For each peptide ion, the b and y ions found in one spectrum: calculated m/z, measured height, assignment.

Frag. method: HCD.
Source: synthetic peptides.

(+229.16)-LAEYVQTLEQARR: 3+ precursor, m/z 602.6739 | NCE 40
543.334 : 100 b3;
706.397 : 86 b4;
175.119 : 70 y1;
805.466 : 30 b5;
414.291 : 23 b2;
343.254 : 21 b1;
265.662 : 9 y4^2;
933.524 : 8 b6;
530.316 : 7 y4;
732.384 : 7 y12^2;
632.344 : 6 y10^2;
659.358 : 6 y5;
772.442 : 5 y6;
816.451 : 5 b12^2;
873.490 : 5 y7;
386.725 : 4 y6^2;
437.249 : 4 y7^2;
1001.549 : 4 y8;
402.257 : 3 y3;
501.278 : 3 y8^2;
1034.572 : 3 b7;
166.114 : 2 y2^2;
330.183 : 2 y5^2;
550.812 : 2 y9^2;
1100.617 : 2 y9

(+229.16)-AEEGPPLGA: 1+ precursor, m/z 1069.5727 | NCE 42
430.250 : 100 b2;
301.207 : 90 b1;
559.292 : 75 b3;
616.314 : 56 b4;
357.213 : 24 y4;
454.266 : 24 y5;
713.367 : 20 b5;
260.160 : 7 y3;
810.419 : 3 b6;
923.504 : 2 b7

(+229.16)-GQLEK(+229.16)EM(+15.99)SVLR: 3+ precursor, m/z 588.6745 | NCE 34
175.119 : 100 y1;
572.342 : 52 b6^2;
657.377 : 38 b4;
507.821 : 21 b5^2;
738.910 : 20 b9^2;
795.452 : 17 b10^2;
554.323 : 15 y7^2;
689.376 : 14 b8^2;
739.416 : 14 y10^2;
387.271 : 12 y3;
415.250 : 12 b2;
287.192 : 9 b1;
474.303 : 9 y4;
528.334 : 8 b3;
645.860 : 7 b7^2;
621.339 : 6 y5;
288.203 : 5 y2;
675.387 : 5 y9^2;
618.845 : 3 y8^2

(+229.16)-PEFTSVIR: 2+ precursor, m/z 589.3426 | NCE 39
175.119 : 100 y1;
791.414 : 35 b5;
456.266 : 21 b2;
704.382 : 18 b4;
603.334 : 17 b3;
722.420 : 16 y6;
890.482 : 11 b6;
288.203 : 8 y2;
851.462 : 6 y7;
474.303 : 4 y4;
387.271 : 3 y3

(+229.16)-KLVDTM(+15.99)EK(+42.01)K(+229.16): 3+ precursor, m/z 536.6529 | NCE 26
376.276 : 100 y1;
675.424 : 74 y3;
546.381 : 66 y2;
685.445 : 56 b4;
462.257 : 46 y5^2;
411.733 : 43 y4^2;
570.418 : 42 b3;
471.349 : 34 b2;
786.492 : 21 b5;
393.750 : 16 b5^2;
467.267 : 14 b6^2;
822.459 : 13 y4;
338.216 : 12 y3^2;
273.694 : 11 y2^2;
531.789 : 11 b7^2;
519.771 : 10 y6^2;
616.842 : 8 b8^2;
343.226 : 5 b4^2;
933.528 : 5 b6;
569.305 : 4 y7^2;
1062.570 : 4 b7;
923.507 : 3 y5;
1038.534 : 2 y6

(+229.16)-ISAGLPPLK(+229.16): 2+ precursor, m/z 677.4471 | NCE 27
683.465 : 100 y4;
671.429 : 91 b5;
343.254 : 24 b1;
1011.640 : 12 y8;
376.276 : 11 y1;
501.323 : 11 b3;
558.345 : 10 b4;
430.286 : 7 b2;
586.413 : 7 y3;
853.571 : 7 y6;
342.236 : 3 y4^2;
796.549 : 3 y5;
924.608 : 3 y7;
768.482 : 2 b6;
978.619 : 2 b8

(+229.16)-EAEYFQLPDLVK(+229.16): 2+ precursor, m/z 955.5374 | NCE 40
559.292 : 100 b3;
376.276 : 74 y1;
722.356 : 61 b4;
359.213 : 57 b1;
800.508 : 44 y5;
588.428 : 42 y3;
997.483 : 39 b6;
869.424 : 38 b5;
430.250 : 37 b2;
475.344 : 25 y2;
1110.567 : 8 b7;
913.592 : 7 y6;
703.455 : 5 y4;
1322.647 : 3 b9;
1041.651 : 2 y7;
1188.719 : 1 y8

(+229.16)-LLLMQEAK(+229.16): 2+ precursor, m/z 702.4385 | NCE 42
343.254 : 100 b1;
456.338 : 71 b2;
569.422 : 39 b3;
447.313 : 34 y2;
376.276 : 32 y1;
835.455 : 16 y5;
576.355 : 15 y3;
700.463 : 14 b4;
704.414 : 12 y4;
948.539 : 9 y6;
828.521 : 8 b5;
957.564 : 8 b6;
1061.623 : 7 y7;
1028.601 : 2 b7

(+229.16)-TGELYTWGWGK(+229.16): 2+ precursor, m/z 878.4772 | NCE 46
517.282 : 100 b3;
630.366 : 40 b4;
376.276 : 33 y1;
433.297 : 27 y2;
388.239 : 21 b2;
793.429 : 20 b5;
331.218 : 17 b1;
676.398 : 17 y4;
619.377 : 9 y3;
894.477 : 7 b6;
862.477 : 6 y5;
963.525 : 2 y6;
1080.556 : 1 b7;
1126.588 : 1 y7;
1137.578 : 1 b8